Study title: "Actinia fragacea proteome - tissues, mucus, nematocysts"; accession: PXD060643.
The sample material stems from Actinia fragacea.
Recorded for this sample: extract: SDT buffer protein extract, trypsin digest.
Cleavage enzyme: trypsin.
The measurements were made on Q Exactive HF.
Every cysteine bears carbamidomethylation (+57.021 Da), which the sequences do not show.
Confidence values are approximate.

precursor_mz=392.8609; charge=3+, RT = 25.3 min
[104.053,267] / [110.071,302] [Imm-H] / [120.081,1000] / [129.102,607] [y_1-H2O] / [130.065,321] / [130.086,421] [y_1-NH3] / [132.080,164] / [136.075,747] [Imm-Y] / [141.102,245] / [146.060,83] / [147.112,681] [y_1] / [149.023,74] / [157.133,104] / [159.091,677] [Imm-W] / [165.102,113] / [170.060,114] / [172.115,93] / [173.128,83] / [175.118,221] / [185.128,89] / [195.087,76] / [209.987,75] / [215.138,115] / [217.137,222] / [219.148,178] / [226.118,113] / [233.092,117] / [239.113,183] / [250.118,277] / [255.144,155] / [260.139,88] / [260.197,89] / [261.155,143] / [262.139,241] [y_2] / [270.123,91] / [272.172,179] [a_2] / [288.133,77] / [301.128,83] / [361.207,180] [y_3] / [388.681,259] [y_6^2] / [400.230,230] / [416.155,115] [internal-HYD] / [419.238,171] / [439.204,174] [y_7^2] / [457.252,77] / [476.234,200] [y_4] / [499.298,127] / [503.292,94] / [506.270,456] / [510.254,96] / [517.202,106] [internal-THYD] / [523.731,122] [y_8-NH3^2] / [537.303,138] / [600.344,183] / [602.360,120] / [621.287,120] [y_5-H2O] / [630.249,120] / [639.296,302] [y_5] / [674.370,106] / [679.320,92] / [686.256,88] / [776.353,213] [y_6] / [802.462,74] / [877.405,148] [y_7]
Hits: {"IWTHYDVDK": "99%"}
PTMs: none | Monoisotopic mass: 1175.5611 Da | Precursor error: -0.2 ppm | Intensity explained: 45% | Observed mass: 1175.561 Da | Order not shown by the fragments: I1-W2